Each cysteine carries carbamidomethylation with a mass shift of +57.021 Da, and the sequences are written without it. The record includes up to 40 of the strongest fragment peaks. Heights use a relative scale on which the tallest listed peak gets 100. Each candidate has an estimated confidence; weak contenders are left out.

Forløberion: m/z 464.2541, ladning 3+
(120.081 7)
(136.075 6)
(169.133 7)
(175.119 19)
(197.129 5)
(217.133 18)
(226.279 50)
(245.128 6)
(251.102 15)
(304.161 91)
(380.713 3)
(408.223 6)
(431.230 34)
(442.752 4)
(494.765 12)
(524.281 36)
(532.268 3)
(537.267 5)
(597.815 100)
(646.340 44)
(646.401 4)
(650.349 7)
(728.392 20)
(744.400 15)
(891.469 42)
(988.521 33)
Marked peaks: 120.081 -> imm. F, 136.075 -> imm. Y, 169.133 -> a2, 175.119 -> y1, 197.129 -> b2, 217.133 -> internal-PF-28, 245.128 -> internal-PF, 304.161 -> y2, 380.713 -> b6(2+), 431.230 -> y10(3+), 442.752 -> y7(2+), 524.281 -> y8(2+), 532.268 -> y4, 597.815 -> y9(2+), 646.340 -> y10(2+), 728.392 -> y6
Putative IDs:
* VPFYRPVLDER, 99%
Modified residues: none
Chemical formula: C65H99N17O17
Theoretical neutral mass: 1389.7405 Da
Backbone bonds with an ion: 9 of 10
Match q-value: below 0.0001
From protein: Glutamyl-tRNA reductase binding protein (GluTRBP, E9N731)
Position in protein: 253-263

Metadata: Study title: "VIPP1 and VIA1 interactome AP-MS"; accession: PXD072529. Species in the dataset: Synechocystis sp. PCC 6803 and Chlamydomonas reinhardtii. Proteins were cut into peptides with trypsin. Fragmentation: HCD.